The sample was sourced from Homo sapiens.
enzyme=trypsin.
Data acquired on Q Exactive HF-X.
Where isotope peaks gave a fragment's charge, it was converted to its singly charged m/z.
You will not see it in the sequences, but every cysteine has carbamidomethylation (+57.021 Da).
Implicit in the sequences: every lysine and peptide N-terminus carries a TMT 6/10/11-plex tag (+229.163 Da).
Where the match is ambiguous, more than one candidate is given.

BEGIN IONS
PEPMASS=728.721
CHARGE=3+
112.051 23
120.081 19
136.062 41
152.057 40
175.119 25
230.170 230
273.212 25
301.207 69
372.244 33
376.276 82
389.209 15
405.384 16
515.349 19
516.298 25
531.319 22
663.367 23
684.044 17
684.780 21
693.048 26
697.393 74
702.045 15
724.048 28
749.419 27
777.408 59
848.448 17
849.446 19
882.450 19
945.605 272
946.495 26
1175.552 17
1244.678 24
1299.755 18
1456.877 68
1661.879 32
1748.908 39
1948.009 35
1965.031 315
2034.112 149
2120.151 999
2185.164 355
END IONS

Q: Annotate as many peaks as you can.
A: y1 = 376.276, y6 = 945.605, b1 = 301.207, b2 = 372.244, b4 = 516.298, b5 = 663.367, b6 = 777.408, b7 = 848.448, y2-NH3 = 515.349, y13-CH4SO = 1661.879, y14-CH4SO = 1748.908, b10-CH4SO = 1175.552, a1 = 273.212, a6 = 749.419, F immonium = 120.081, intact tag = 230.170

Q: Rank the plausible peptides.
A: {"AASGFNAM[Oxidation]EDAQTLRK": "99%"}

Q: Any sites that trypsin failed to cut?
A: Count: 1. Location: after R15.

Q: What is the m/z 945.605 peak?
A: The signal at m/z 945.605 corresponds to y6, namely the last 6 residues (AQTLRK), charge 1+.

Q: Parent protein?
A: Annexin A4 (ANXA4, P09525), residues 10 to 25.